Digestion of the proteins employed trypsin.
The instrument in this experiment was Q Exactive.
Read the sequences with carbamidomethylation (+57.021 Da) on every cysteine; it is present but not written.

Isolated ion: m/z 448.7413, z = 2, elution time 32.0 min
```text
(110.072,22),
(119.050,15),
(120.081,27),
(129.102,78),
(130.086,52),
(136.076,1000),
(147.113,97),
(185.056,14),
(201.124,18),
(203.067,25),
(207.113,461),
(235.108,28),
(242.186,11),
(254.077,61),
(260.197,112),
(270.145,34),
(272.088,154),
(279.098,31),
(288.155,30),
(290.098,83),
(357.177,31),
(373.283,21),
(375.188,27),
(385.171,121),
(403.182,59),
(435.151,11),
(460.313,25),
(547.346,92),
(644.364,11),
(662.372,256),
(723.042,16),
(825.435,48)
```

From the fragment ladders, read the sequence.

At charge 2+, a precursor m/z of 448.7413 gives a neutral mass of 895.468 Da.

With water plus a proton (19.018) as the starting point, the y ladder from the C-terminus reads:
y1 147.113: +128.095 = K
y2 260.197: +113.084 = L/I
y3 373.283: +113.086 = L/I
y4 460.313: +87.030 = S
y5 547.346: +87.033 = S
y6 662.372: +115.026 = D
y7 825.435: +163.063 = Y
End of the y ladder to MH+: 71.04 = A

The peptide comes out as AYDSSLLK, calculated mass 895.465 Da. The masses do not tell L from I, so that choice is not read from the ladders.

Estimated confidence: 0.99
Annotated peaks: {"129.102": "y1-H2O+", "130.086": "y1-NH3+", "136.076": "immonium Y", "147.113": "y1+", "185.056": "DS-H2O internal", "201.124": "SL internal", "203.067": "DS internal", "207.113": "a2+", "235.108": "b2+", "242.186": "y2-H2O+", "260.197": "y2+", "270.145": "SSL-H2O internal", "272.088": "DSS-H2O internal", "279.098": "YD internal", "288.155": "SSL internal", "290.098": "DSS internal", "373.283": "y3+", "403.182": "DSSL internal", "460.313": "y4+", "547.346": "y5+", "644.364": "y6-H2O+", "662.372": "y6+", "825.435": "y7+"}